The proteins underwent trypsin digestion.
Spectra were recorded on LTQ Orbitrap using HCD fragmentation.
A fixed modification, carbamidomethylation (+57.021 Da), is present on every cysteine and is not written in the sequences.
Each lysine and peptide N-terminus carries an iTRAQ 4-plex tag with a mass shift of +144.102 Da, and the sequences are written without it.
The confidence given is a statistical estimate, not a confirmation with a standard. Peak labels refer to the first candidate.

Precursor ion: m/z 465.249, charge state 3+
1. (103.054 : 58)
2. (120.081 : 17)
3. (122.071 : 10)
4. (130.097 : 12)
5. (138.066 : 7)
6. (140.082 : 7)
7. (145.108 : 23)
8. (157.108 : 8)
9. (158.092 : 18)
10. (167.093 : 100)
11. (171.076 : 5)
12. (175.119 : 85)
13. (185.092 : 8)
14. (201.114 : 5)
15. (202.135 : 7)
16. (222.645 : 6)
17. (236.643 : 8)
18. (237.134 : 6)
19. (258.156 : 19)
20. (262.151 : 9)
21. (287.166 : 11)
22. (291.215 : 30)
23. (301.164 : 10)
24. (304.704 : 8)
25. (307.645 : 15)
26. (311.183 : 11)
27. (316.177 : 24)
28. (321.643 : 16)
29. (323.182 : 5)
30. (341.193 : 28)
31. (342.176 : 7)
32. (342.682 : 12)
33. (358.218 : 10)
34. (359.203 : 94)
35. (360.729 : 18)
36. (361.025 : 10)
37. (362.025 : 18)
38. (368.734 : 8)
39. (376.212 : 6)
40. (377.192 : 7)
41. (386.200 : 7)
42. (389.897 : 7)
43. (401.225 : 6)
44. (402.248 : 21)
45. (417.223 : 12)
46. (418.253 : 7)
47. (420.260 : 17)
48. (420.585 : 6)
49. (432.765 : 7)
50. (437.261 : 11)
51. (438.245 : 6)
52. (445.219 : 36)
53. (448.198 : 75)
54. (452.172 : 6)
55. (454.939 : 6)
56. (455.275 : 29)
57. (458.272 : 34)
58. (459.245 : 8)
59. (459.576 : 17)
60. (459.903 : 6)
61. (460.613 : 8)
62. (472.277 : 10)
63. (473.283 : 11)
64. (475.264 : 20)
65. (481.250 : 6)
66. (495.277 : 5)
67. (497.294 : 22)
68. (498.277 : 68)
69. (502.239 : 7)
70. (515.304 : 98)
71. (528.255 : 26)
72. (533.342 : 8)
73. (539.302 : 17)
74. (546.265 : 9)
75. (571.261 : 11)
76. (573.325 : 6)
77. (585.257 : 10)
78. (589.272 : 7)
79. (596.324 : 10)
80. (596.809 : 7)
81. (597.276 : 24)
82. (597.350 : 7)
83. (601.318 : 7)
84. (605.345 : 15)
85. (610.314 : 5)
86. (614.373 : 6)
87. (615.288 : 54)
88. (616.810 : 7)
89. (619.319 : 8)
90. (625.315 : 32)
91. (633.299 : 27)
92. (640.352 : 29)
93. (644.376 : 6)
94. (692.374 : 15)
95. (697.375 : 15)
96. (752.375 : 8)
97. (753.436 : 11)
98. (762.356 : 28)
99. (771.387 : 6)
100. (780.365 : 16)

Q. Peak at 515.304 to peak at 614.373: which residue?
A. Measured gap 99.069 versus residue mass 99.068: a match to valine (V).

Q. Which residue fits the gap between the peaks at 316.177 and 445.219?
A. With a residue mass of 129.043, glutamate (E) matches the gap of 129.042.

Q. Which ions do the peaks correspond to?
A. y1 at 175.12; y3 at 418.25; y4 at 515.30; y4^2+ at 258.16; y5 at 614.37; y8^2+ at 475.26; y10^2+ at 596.81; b2 at 316.18; b3 at 445.22; b4 at 546.27; b5 at 633.30; b6 at 780.37; b10^2+ at 610.31; y1-H2O at 157.11; y1-NH3 at 158.09; y3-NH3 at 401.23; y3-NH3^2+ at 201.11; y4-H2O at 497.29; y4-NH3 at 498.28; y5-NH3 at 597.35; b4-H2O at 528.26; b5-H2O at 615.29; b6-H2O at 762.36; a3 at 417.22; a6 at 752.38; precursor-H2O^3+ at 459.25; precursor-NH3^3+ at 459.58; precursor^2+ at 697.38; internal-PSR-H2O at 323.18; internal-PSR at 341.19; F immonium at 120.08; cleaved tag at 145.11

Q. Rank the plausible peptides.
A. GNETSFVPSRR
Estimated confidence: 0.99
Alternatives: none

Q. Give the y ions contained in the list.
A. y1, y3, y4, y5, y8 and y10.

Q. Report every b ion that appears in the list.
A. b2, b3, b4, b5, b6 and b10.